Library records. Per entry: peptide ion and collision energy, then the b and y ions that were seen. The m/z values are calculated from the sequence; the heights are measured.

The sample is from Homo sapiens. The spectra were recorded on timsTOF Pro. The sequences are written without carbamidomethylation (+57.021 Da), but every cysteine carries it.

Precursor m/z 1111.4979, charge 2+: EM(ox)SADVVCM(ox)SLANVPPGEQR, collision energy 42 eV
303.1775 41 y2
683.3471 75 y6
748.3182 59 b7
896.4584 100 y8
908.3488 60 b8
1055.3843 21 b9
1539.6488 10 b14

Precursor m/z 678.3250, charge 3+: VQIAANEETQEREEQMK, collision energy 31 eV
228.1343 58 b2
278.1533 4 y2
341.2183 37 b3
406.2119 35 y3
412.2554 30 b4
483.2926 17 b5
597.3355 22 b6
654.2985 4 y10 2+
718.8198 63 y11 2+
775.8412 50 y12 2+
811.3597 29 y13 2+
814.3815 6 b14 2+
820.3982 27 y6
846.8783 100 y14 2+
903.4203 86 y15 2+
949.4407 21 y7
967.4496 28 y16 2+

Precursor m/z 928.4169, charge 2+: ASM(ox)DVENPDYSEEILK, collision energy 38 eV
260.1969 100 y2
373.2809 64 y3
649.2498 58 b6
718.3981 37 y6
763.2927 40 b7
881.4615 47 y7
1093.5411 8 y9
1336.6267 62 y11

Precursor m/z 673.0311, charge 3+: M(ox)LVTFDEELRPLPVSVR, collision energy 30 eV
261.1267 42 b2
360.1952 30 b3
361.2194 12 y3
460.2878 20 y4
461.2428 16 b4
462.2929 34 y8 2+
518.8349 13 y9 2+
557.3406 18 y5
608.3112 11 b5
625.8079 22 b10 2+
647.8775 62 y11 2+
674.3343 20 b11 2+
705.3910 24 y12 2+
723.3382 15 b6
767.4774 29 y7
778.9252 26 y13 2+
779.4027 50 b13 2+
829.4490 70 y14 2+
872.4529 24 b15 2+
878.9832 100 y15 2+
935.5253 18 y16 2+

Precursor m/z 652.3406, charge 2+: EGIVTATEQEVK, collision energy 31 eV
246.1812 17 y2
300.1554 100 b3
375.2238 31 y3
399.2238 23 b4
500.2715 11 b5
503.2824 18 y4
571.3086 24 b6
632.3250 56 y5
672.3563 7 b7
733.3727 71 y6
804.4098 64 y7
905.4575 32 y8
929.4575 37 b9
1004.5259 36 y9
1058.5000 17 b10
1117.6100 24 y10
1174.6313 11 y11

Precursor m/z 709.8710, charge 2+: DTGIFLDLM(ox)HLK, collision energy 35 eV
260.1969 34 y2
274.1034 73 b3
387.1874 61 b4
397.2558 100 y3
534.2559 42 b5
544.2912 31 y4
647.3399 21 b6
657.3752 62 y5
762.3668 33 b7
772.4022 40 y6
875.4509 34 b8
885.4863 96 y7
1022.4863 21 b9
1032.5547 62 y8
1145.6387 15 y9
1159.5452 18 b10
1202.6602 19 y10
1272.6293 24 b11